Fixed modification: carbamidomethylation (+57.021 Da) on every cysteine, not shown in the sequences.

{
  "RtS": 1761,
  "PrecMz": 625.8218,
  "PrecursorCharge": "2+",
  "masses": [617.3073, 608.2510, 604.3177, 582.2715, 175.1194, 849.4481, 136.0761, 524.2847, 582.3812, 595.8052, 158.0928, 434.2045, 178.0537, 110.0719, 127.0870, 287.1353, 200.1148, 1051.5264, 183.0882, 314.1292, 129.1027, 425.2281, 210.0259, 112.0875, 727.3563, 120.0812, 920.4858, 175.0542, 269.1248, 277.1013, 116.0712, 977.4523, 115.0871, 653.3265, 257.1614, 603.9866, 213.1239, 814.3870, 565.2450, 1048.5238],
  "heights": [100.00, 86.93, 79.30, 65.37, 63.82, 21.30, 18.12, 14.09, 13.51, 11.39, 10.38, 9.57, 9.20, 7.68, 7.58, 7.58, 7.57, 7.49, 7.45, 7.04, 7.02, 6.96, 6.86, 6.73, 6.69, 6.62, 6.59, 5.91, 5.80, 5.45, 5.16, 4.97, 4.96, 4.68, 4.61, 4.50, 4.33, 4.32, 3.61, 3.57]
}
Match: [Carbamyl]-RMAPVESYVR
Estimated confidence: strong, 85%
Close rivals: none in contention
Mods: carbamylation on the N-terminus | Monoisotopic mass: 1249.6237 Da | Error: +4.2 ppm | Cleavages seen: 8 of 9 | Source protein: 2-oxoglutarate:ferredoxin oxidoredutase gamma subunit (forC, A0A0S4KLA1) | Species: Candidatus Nitrospira | Precursor neutral mass: 1249.629 Da | Order not fixed by the main ion series: P4-V5
Annotated peaks: {"112.0875": "R-17 immonium", "136.0761": "Y immonium", "158.0928": "y1-17", "175.1194": "y1", "200.1148": "b1", "257.1614": "y2-17", "314.1292": "b2-17", "425.2281": "y7^2+", "524.2847": "y4", "617.3073": "parent-17^2+", "653.3265": "y5", "727.3563": "b6", "814.3870": "b7", "849.4481": "y7", "920.4858": "y8", "977.4523": "b8", "1051.5264": "y9"}

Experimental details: The sample was obtained from Candidatus Nitrospira inopinata. Proteolysis was carried out with trypsin. Precursors were fragmented using HCD; instrument: Q Exactive HF.